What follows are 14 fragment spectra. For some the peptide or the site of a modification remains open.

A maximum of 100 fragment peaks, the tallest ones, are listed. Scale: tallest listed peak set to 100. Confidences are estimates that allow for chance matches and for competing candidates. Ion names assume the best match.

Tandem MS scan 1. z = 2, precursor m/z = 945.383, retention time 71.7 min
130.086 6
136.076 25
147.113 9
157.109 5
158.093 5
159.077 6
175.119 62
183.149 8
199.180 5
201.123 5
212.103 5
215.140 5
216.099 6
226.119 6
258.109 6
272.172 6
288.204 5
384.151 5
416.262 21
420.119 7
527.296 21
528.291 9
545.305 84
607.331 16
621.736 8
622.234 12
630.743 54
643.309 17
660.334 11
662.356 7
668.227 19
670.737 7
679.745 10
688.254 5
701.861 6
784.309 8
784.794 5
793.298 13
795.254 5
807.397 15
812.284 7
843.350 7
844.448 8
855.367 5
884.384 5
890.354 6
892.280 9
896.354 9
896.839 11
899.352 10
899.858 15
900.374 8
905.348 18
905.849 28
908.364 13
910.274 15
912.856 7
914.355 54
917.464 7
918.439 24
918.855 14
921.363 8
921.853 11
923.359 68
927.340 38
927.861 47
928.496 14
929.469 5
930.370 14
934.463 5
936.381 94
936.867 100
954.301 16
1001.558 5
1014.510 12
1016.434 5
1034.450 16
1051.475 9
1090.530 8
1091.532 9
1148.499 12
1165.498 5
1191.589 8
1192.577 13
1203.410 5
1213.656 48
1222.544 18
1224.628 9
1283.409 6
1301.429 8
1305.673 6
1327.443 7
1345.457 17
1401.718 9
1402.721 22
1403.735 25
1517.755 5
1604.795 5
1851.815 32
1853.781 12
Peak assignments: 175.119 = y1 | 288.204 = y2 | 416.262 = y3 | 545.305 = y4 | 660.334 = y5 | 807.397 = y6 | 1051.475 = y8 | 1165.498 = y9 | 1222.544 = y10 | 668.227 = b6 | 954.301 = b9 | 1345.457 = b12 | 157.109 = y1-H2O | 158.093 = y1-NH3 | 527.296 = y4-H2O | 643.309 = y5-NH3 | 918.439 = y7-H2O | 1034.450 = y8-NH3 | 1148.499 = y9-NH3 | 1327.443 = b12-H2O | 936.381 = parent-H2O^2 | 936.867 = parent-NH3^2
Shortlist:
1. S[+79.9663]GTNLDGNDEFDEQLR 35%
2. SGT[+79.9663]NLDGNDEFDEQLR 25%
3. another sequence or form 40%
The peaks do not settle the modification site.
Observed mass: 1888.751 Da

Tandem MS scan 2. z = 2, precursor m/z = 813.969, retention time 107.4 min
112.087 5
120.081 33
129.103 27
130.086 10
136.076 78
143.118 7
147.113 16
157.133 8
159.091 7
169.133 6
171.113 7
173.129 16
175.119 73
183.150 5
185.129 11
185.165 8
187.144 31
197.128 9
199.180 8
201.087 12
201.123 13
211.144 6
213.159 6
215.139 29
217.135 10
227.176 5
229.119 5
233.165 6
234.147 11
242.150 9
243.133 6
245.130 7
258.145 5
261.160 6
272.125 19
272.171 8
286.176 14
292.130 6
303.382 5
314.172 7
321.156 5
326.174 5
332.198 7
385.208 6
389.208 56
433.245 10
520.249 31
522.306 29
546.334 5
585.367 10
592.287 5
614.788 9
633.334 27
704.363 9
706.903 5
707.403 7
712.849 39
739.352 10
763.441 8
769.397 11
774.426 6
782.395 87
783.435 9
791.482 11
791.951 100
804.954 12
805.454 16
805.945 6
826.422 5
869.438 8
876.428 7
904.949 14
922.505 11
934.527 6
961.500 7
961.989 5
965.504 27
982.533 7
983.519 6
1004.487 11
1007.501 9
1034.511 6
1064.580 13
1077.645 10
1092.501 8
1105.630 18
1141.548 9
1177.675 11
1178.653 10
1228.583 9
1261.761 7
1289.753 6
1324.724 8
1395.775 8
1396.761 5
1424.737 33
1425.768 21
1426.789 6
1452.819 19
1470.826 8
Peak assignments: 175.119 = y1 | 522.306 = y4 | 982.533 = y8 | 706.903 = y12^2 | 763.441 = y13^2 | 215.139 = b2 | 286.176 = b3 | 433.245 = b4 | 546.334 = b5 | 1105.630 = b10 | 1289.753 = b12 | 1452.819 = b13 | 321.156 = y2-NH3 | 769.397 = y6-NH3 | 965.504 = y8-NH3 | 1064.580 = y9-NH3 | 1177.675 = y10-NH3 | 1324.724 = y11-NH3 | 1395.775 = y12-NH3 | 197.128 = b2-H2O | 187.144 = a2 | 1261.761 = a12 | 804.954 = parent-H2O^2 | 805.454 = parent-NH3^2 | 332.198 = int LAF | 112.087 = imm. R-NH3 | 120.081 = imm. F | 136.076 = imm. Y | 707.403 = y12^2 isotope
Shortlist:
1. TLAFLVPVLEALYR, carrying a sodium ion in place of a proton (+21.982 Da) at an undetermined site 90%
Protein match: Probable ATP-dependent RNA helicase DDX10 (DDX10, Q13206) | Observed mass: 1625.923 Da

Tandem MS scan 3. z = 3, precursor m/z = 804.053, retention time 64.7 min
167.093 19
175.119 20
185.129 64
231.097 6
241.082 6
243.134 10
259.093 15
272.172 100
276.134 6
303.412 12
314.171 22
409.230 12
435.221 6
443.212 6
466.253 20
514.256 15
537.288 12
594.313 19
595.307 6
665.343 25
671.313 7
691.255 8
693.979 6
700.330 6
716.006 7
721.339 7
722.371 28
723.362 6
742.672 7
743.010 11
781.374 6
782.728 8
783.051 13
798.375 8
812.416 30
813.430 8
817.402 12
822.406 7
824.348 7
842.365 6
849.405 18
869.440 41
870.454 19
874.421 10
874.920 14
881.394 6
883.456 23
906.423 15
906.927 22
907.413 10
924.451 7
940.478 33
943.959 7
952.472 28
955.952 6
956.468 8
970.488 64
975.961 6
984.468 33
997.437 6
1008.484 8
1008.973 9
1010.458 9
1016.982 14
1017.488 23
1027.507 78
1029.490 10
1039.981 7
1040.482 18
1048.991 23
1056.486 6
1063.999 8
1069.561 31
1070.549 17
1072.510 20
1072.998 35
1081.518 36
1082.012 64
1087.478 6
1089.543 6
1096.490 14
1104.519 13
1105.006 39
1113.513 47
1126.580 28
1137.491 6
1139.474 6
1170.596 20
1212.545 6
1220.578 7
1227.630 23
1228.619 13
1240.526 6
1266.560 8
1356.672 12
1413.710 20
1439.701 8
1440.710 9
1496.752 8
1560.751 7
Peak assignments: none
Shortlist: no peptide assigned
Observed mass: 2409.137 Da

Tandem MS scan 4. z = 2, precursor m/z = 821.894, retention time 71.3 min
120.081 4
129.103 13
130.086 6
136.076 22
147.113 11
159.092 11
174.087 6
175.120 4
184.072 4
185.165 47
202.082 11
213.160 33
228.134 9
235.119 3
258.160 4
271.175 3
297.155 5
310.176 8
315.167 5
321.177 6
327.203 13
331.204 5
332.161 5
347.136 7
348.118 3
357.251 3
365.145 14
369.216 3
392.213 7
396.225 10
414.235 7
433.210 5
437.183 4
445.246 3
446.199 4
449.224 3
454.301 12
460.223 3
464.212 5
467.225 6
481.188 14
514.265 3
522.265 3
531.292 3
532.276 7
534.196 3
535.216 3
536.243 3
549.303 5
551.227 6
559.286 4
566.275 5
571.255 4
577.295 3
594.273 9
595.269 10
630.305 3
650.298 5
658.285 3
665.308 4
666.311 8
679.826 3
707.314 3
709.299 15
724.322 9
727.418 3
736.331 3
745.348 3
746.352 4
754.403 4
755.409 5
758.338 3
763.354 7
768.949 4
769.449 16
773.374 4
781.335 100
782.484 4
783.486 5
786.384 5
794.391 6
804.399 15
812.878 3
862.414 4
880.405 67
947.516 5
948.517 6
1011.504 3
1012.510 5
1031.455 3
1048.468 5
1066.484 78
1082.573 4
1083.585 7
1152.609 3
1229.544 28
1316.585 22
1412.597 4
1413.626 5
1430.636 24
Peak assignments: 147.113 = y1 | 310.176 = y2 | 595.269 = y5 | 724.322 = y6 | 781.335 = y7 | 880.405 = y8 | 1066.484 = y9 | 1229.544 = y10 | 1316.585 = y11 | 1430.636 = y12 | 213.160 = b2 | 327.203 = b3 | 414.235 = b4 | 577.295 = b5 | 129.103 = y1-H2O | 130.086 = y1-NH3 | 1048.468 = y9-H2O | 1412.597 = y12-H2O | 763.354 = y13-H2O^2 | 396.225 = b4-H2O | 559.286 = b5-H2O | 746.352 = b6-NH3 | 185.165 = a2 | 549.303 = a5 | 812.878 = parent-H2O^2 | 174.087 = int NS-CO | 184.072 = int NS-H2O | 202.082 = int NS | 228.134 = int LN | 297.155 = int LNS-H2O | 315.167 = int LNS | 347.136 = int NSY-H2O | 365.145 = int NSY | 437.183 = int SYW | 551.227 = int NSYW | 136.076 = imm. Y | 159.092 = imm. W
Shortlist:
1. VLNSYWVGED[-18.0106]STYK 40%
2. VLNSYWVGEDST[-18.0106]YK 25%
3. VLNSYWVGEDS[-18.0106]TYK 20%
4. another sequence or form 15%
The peaks do not settle the modification site.
Protein match: Large ribosomal subunit protein eL15 (RPL15, P61313) | Observed mass: 1641.773 Da

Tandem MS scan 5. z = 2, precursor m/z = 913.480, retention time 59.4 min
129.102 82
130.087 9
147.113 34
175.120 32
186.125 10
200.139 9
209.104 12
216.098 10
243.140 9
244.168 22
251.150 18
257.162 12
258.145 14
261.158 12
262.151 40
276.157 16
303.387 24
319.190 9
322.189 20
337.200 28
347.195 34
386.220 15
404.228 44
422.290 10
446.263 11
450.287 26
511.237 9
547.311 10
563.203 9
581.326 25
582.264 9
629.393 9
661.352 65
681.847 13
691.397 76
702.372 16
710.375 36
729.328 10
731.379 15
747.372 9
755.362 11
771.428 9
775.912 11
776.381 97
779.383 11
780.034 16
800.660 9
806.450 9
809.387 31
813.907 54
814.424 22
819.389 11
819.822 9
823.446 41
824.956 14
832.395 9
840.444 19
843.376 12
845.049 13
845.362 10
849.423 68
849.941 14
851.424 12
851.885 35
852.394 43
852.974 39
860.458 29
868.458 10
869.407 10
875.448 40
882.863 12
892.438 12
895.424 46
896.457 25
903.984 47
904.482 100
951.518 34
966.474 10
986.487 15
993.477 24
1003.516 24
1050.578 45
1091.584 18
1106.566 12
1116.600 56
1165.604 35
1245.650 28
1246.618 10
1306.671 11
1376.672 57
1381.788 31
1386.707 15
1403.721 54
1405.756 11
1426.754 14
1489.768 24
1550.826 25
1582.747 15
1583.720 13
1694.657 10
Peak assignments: 147.113 = y1 | 276.157 = y2 | 347.195 = y3 | 446.263 = y4 | 547.311 = y5 | 661.352 = y7 | 776.381 = y8 | 875.448 = y9 | 1003.516 = y10 | 1116.600 = y11 | 1245.650 = y12 | 1376.672 = y13 | 1489.768 = y14 | 813.907 = y15^2 | 849.423 = y16^2 | 200.139 = b2 | 337.200 = b3 | 450.287 = b4 | 581.326 = b5 | 710.375 = b6 | 823.446 = b7 | 951.518 = b8 | 1050.578 = b9 | 1165.604 = b10 | 1550.826 = b15 | 775.912 = b15^2 | 129.102 = y1-H2O | 130.087 = y1-NH3 | 258.145 = y2-H2O | 986.487 = y10-NH3 | 319.190 = b3-H2O | 681.847 = b13-H2O^2 | 731.379 = b14-H2O^2 | 422.290 = a4 | 904.482 = parent-H2O^2 | 209.104 = int AH | 216.098 = int GGT | 251.150 = int HL | 322.189 = int AHL | 511.237 = int HLME
Shortlist:
1. KAHLMEIQVN[+0.9840]GGTVAEK 99%
Protein match: Large ribosomal subunit protein uL3 (RPL3, P39023) | Observed mass: 1824.945 Da

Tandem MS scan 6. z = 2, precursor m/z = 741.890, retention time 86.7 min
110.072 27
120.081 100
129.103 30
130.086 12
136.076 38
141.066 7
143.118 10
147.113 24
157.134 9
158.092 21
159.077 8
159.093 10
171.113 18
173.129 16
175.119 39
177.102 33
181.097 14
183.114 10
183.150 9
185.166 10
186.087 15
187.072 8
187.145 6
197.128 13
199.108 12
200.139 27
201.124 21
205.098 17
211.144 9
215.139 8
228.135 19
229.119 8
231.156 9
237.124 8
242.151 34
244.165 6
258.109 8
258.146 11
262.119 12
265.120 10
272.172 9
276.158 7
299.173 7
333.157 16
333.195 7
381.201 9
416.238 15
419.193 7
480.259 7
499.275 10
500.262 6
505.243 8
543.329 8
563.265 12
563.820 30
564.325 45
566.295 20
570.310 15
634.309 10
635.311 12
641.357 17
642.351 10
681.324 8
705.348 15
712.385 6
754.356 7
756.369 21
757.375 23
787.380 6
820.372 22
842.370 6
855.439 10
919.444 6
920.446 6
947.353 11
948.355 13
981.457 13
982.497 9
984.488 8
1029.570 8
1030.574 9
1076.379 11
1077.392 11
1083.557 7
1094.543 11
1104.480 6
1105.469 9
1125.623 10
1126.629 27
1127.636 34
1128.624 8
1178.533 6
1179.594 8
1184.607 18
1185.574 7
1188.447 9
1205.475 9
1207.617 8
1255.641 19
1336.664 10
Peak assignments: 147.113 = y1 | 276.158 = y2 | 1083.557 = y9 | 1184.607 = y10 | 1255.641 = y11 | 228.135 = b2 | 299.173 = b3 | 981.457 = b9 | 1094.543 = b10 | 1207.617 = b11 | 1336.664 = b12 | 129.103 = y1-H2O | 130.086 = y1-NH3 | 258.146 = y2-H2O | 200.139 = a2
Shortlist:
1. NLATTVTEEILEK with a sodium ion in place of a proton (+21.982 Da); the site is not settled 40%
2. another sequence or form 60%
Observed mass: 1481.765 Da

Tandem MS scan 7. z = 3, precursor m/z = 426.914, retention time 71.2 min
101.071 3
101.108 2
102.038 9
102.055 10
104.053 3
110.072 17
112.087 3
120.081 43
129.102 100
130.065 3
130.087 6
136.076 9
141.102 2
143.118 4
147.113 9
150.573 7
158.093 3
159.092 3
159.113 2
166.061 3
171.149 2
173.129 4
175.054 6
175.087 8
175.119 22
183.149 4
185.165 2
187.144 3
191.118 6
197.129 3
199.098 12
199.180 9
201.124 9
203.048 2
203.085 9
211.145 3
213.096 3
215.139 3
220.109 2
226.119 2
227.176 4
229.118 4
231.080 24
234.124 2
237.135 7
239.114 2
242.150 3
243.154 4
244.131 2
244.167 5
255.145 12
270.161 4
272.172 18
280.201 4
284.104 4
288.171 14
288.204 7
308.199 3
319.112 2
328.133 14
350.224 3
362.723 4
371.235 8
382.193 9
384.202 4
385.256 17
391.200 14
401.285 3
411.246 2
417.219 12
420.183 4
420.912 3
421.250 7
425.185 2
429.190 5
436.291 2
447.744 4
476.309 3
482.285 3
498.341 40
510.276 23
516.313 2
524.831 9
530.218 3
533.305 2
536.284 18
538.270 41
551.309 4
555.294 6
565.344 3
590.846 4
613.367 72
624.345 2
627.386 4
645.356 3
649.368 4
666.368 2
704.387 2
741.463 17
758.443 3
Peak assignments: 175.119 = y1 | 272.172 = y2 | 385.256 = y3 | 498.341 = y4 | 613.367 = y5 | 741.463 = y6 | 371.235 = y6^2 | 476.309 = y8^2 | 524.831 = y9^2 | 350.224 = y9^3 | 231.080 = b2 | 328.133 = b3 | 425.185 = b4 | 538.270 = b5 | 666.368 = b6 | 391.200 = b7^2 | 447.744 = b8^2 | 158.093 = y1-NH3 | 255.145 = y2-NH3 | 362.723 = y6-NH3^2 | 516.313 = y9-NH3^2 | 382.193 = b7-H2O^2 | 203.085 = a2 | 510.276 = a5 | 420.912 = parent-H2O^3 | 183.149 = int PI-CO | 199.180 = int LL-CO | 201.124 = int DL-CO | 211.145 = int PI | 227.176 = int LL | 229.118 = int DL | 244.131 = int KD | 308.199 = int PPI | 436.291 = int PPIK | 101.108 = imm. K | 104.053 = imm. M | 112.087 = imm. R-NH3
Shortlist:
1. M[+15.9949]T[-18.0106]PPIKDLLPR 90%
Protein match: Splicing factor 3B subunit 1 (SF3B1, O75533) | Observed mass: 1277.720 Da

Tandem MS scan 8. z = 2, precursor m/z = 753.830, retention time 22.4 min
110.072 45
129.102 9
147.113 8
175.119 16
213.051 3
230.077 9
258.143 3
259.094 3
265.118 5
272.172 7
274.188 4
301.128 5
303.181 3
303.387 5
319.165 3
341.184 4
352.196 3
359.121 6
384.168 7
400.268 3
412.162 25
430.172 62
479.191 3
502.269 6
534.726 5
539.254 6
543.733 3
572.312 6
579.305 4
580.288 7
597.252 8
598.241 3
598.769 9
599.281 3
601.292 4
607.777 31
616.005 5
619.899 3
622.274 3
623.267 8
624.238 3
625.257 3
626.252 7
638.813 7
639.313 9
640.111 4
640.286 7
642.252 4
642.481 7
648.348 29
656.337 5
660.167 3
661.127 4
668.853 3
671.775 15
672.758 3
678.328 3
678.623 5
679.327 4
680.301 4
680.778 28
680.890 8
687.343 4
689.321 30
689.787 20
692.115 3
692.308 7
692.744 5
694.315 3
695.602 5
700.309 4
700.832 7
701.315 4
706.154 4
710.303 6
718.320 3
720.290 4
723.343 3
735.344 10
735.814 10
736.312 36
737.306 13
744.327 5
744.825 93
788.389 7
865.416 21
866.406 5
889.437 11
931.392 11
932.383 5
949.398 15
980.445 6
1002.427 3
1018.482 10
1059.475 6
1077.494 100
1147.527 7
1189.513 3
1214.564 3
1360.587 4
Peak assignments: none
Shortlist: unidentified
Observed mass: 1505.645 Da

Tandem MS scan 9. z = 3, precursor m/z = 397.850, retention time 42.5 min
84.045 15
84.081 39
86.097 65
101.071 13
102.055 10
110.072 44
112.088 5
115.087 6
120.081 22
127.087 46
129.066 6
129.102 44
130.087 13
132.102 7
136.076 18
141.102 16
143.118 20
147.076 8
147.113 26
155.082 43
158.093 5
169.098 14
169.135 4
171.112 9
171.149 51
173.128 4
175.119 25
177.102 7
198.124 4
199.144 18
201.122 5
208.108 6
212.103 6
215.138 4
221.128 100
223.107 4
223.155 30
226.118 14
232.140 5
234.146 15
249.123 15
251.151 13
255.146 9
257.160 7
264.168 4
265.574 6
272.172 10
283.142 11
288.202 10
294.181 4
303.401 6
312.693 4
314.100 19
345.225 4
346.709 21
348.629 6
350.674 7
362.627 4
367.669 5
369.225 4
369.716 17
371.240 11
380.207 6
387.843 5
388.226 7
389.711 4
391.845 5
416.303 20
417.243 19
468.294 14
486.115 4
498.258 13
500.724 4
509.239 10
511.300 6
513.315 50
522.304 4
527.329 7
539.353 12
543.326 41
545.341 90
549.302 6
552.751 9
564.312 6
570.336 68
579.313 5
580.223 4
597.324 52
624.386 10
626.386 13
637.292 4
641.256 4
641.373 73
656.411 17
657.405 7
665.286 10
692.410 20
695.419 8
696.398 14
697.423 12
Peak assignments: 175.119 = y1 | 371.240 = y3 | 468.294 = y4 | 509.239 = y9^2 | 552.751 = y10^2 | 158.093 = y1-NH3 | 257.160 = y2-NH3 | 500.724 = y9-NH3^2 | 147.076 = a2 | 391.845 = parent-H2O^3 | 112.088 = imm. R-NH3
Shortlist:
1. SSSTEPPPPVR, carrying a calcium ion in place of two protons (+37.947 Da) at an undetermined site 40%
2. another sequence or form 60%
Observed mass: 1190.528 Da

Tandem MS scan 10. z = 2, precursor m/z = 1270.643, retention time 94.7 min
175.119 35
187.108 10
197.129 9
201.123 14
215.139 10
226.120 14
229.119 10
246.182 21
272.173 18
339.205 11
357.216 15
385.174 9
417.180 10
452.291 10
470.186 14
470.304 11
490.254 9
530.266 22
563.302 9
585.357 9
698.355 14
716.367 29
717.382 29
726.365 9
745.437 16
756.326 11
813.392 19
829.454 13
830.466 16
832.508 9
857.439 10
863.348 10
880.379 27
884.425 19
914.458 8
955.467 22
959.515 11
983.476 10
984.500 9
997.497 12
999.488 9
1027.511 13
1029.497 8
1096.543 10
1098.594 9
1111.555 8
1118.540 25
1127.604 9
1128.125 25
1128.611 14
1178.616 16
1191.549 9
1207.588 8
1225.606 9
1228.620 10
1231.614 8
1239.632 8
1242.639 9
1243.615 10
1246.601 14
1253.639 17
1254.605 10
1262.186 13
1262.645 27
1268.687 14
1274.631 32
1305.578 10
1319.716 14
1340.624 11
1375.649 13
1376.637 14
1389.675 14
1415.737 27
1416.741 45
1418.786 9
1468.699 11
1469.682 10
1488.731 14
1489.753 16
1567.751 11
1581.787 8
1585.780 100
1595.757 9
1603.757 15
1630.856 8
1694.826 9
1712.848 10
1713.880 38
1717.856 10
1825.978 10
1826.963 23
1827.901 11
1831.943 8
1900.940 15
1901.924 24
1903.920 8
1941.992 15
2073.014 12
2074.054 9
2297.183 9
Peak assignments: none
Shortlist: none found
Observed mass: 2539.271 Da

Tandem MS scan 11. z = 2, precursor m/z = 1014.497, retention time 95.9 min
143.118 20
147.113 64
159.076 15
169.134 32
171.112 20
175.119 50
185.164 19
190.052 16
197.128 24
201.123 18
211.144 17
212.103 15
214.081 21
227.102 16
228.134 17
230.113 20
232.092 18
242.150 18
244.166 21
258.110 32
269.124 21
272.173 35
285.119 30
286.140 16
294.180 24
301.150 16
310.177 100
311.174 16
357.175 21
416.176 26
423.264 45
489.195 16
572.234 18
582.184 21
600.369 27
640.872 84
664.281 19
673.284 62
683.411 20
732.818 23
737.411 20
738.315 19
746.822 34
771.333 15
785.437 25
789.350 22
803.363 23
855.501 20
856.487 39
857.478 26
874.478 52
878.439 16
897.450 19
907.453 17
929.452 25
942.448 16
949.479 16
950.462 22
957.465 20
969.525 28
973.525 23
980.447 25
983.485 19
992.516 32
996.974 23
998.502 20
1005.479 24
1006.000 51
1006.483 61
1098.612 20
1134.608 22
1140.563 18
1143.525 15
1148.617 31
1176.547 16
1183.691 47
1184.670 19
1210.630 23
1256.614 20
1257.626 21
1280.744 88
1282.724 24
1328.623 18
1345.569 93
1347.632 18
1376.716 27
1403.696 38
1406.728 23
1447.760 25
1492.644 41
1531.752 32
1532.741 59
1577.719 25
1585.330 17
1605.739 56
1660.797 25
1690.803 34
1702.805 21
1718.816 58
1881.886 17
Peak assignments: 147.113 = y1 | 310.177 = y2 | 423.264 = y3 | 683.411 = y5 | 907.453 = y7 | 1256.614 = y10 | 1403.696 = y11 | 1531.752 = y13 | 1660.797 = y14 | 957.465 = y17^2 | 269.124 = b3 | 1345.569 = b13 | 1492.644 = b14 | 1605.739 = b15 | 1718.816 = b16 | 1881.886 = b17 | 1005.479 = parent-H2O^2 | 258.110 = int EGA | 286.140 = int VEG | 357.175 = int VEGA | 1257.626 = y10 isotope
Shortlist:
1. NGPVEGAFSVYSDFLLYK, carrying a sodium ion in place of a proton (+21.982 Da) at an undetermined site 90%
Protein match: Cathepsin B (CTSB, P07858) | Observed mass: 2026.979 Da

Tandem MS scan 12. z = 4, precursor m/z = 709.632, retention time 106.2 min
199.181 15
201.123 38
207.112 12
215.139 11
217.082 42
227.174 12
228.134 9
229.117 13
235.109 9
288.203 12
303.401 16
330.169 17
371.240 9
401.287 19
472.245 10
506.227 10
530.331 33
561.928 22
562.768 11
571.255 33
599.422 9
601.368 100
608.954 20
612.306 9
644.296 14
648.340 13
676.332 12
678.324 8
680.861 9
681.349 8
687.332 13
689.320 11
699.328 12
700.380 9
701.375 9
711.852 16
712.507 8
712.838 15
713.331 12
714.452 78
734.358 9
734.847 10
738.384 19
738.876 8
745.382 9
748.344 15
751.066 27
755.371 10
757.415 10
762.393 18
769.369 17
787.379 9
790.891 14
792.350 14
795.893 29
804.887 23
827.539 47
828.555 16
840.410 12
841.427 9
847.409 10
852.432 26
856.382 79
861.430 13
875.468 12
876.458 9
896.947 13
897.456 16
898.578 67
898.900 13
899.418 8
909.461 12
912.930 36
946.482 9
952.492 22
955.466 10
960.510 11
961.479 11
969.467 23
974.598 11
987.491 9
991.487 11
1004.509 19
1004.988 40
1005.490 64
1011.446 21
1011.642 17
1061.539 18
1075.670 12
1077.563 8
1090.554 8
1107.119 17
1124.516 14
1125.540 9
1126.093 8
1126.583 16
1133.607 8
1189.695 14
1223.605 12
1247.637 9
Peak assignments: 288.203 = y2 | 401.287 = y3 | 530.331 = y4 | 601.368 = y5 | 714.452 = y6 | 827.539 = y7 | 898.578 = y8 | 1011.642 = y9 | 1077.563 = y19^2 | 1126.093 = y20^2 | 751.066 = y20^3 | 217.082 = b2 | 330.169 = b3 | 472.245 = b5 | 792.350 = b15^2 | 856.382 = b16^2 | 912.930 = b17^2 | 969.467 = b18^2 | 1004.988 = b19^2 | 1061.539 = b20^2 | 1005.490 = b19^2 isotope
Shortlist:
1. SELAALPPSVQEEHGQLLALLAELLR + a potassium ion in place of a proton (+37.956 Da) (site open) 90%
Protein match: ATP-dependent RNA helicase DHX30 (DHX30, Q7L2E3) | Observed mass: 2834.499 Da

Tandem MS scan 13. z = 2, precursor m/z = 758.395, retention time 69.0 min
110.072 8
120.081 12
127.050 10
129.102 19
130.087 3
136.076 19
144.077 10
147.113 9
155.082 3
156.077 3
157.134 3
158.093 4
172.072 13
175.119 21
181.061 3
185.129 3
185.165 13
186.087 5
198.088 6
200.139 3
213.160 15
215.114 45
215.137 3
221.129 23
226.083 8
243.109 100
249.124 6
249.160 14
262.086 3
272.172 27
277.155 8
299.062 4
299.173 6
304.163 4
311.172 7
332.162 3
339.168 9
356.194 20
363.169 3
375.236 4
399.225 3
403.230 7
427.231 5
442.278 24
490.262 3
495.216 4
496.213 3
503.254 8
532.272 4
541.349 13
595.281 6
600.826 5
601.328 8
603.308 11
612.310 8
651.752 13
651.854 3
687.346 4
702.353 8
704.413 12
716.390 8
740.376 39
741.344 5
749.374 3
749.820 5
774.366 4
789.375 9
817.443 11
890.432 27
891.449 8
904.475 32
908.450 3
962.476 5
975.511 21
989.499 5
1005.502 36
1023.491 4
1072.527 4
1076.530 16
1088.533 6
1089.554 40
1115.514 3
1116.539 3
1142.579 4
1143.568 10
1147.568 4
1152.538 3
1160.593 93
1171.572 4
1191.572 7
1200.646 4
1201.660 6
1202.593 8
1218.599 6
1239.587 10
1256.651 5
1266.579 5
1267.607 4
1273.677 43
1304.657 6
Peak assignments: 175.119 = y1 | 304.163 = y2 | 403.230 = y3 | 532.272 = y4 | 603.308 = y5 | 716.390 = y6 | 817.443 = y7 | 904.475 = y8 | 975.511 = y9 | 1089.554 = y10 | 1160.593 = y11 | 1273.677 = y12 | 172.072 = b1 | 243.109 = b2 | 356.194 = b3 | 427.231 = b4 | 612.310 = b6 | 158.093 = y1-NH3 | 1072.527 = y10-NH3 | 1142.579 = y11-H2O | 1143.568 = y11-NH3 | 1256.651 = y12-NH3 | 226.083 = b2-NH3 | 339.168 = b3-NH3 | 595.281 = b6-NH3 | 144.077 = a1 | 215.114 = a2 | 157.134 = int AI-CO | 185.129 = int AI | 186.087 = int AN | 215.137 = int TL | 299.173 = int IAN
Shortlist:
1. [+57.0215]-NAIANASTLAEVER 80%
2. another sequence or form 20%
Observed mass: 1514.775 Da

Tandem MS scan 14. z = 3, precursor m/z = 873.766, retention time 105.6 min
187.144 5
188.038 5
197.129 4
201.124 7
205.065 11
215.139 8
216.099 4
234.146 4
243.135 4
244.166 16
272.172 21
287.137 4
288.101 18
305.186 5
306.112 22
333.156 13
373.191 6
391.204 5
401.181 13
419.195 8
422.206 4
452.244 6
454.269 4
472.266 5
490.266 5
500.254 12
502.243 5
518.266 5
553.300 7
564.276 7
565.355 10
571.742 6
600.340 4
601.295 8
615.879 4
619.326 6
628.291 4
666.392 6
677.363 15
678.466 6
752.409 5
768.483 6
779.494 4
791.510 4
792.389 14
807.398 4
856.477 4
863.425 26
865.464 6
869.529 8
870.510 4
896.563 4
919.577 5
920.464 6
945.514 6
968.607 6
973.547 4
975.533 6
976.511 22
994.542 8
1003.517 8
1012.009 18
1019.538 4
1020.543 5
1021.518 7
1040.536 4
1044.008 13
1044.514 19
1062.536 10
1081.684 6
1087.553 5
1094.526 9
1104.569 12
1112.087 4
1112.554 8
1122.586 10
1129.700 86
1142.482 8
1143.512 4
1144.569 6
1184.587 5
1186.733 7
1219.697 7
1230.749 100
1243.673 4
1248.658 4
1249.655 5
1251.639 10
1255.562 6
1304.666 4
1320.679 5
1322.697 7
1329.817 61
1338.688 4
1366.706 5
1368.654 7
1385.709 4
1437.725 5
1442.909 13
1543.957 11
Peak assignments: 272.172 = y2 | 564.276 = y4 | 677.363 = y5 | 792.389 = y6 | 863.425 = y7 | 976.511 = y8 | 1104.569 = y9 | 1251.639 = y10 | 1044.008 = y17^2 | 1094.526 = y18^2 | 333.156 = b3 | 1142.482 = b10 | 1255.562 = b11 | 1368.654 = b12 | 1012.009 = y17-CH4SO^2 | 1062.536 = y18-CH4SO^2 | 1044.514 = y17^2 isotope
Shortlist:
1. FGQVTPM[+15.9949]EVDILFQLADLYEPR and a sodium ion in place of a proton (+21.982 Da), position not fixed by the fragments 90%
Protein match: Electrogenic aspartate/glutamate antiporter SLC25A13, mitochondrial (SLC25A13, Q9UJS0) | Observed mass: 2618.276 Da

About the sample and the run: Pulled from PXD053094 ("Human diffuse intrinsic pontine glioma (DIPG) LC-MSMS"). Species: Homo sapiens. Experimental condition: material: anti-Flag immunoprecipitate from whole-cell lysate; extract: Flag affinity pull-down, SDS-PAGE gel bands. The peptides come from proteins digested with trypsin. Acquired on Q Exactive HF with HCD.